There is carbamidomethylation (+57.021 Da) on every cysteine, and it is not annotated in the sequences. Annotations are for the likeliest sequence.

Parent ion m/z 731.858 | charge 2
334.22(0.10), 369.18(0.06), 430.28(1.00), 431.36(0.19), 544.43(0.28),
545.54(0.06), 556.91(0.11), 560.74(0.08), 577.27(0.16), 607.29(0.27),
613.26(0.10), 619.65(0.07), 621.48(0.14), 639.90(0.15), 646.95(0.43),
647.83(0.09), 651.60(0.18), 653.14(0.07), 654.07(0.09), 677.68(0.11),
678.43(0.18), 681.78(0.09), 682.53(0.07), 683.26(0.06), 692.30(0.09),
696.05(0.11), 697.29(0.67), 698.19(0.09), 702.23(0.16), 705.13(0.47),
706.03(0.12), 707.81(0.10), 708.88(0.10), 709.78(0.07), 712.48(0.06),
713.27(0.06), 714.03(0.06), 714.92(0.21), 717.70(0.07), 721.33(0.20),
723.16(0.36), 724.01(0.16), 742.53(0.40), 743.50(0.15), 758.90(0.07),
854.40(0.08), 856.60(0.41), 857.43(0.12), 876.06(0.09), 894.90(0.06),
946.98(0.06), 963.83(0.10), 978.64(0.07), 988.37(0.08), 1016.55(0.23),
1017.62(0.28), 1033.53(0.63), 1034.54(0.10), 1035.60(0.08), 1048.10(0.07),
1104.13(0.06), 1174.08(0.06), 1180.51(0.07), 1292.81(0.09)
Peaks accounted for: {"430.28": "y4", "544.43": "y5 +N", "742.53": "y7 +PT", "856.60": "y8 +N", "1016.55": "y9 +C", "1292.81": "y11 +YL", "646.95": "y11 2+", "334.22": "b3 +AVY", "607.29": "b5 +LC", "721.33": "b6 +N", "1033.53": "b9 +PTN", "723.16": "precursor-H2O 2+", "431.36": "y4 iso1", "545.54": "y5 iso1", "743.50": "y7 iso1", "857.43": "y8 iso1", "1034.54": "b9 iso1"}
Best candidate: AVYLCNPTNPTGR
Match probability: 99%
Calculated mass: 1461.7034 Da | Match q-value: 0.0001 | Neutral mass: 1461.701 Da | Order taken from the database: A1-V2, P7-T8, P10-R13

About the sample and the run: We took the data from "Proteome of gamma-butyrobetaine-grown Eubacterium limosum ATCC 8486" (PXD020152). Sample origin: Eubacterium limosum. Conditions of this sample: strain: ATCC 8486; genome: CP019962.1; material: cells; treatment: gamma-butyrobetaine as growth substrate; dose: 50 mM; medium: defined anaerobic low salt medium. Peptides were produced with trypsin as the protease. Acquired on Orbitrap Fusion. Low-resolution MS/MS; allow 0.5 m/z on fragment masses.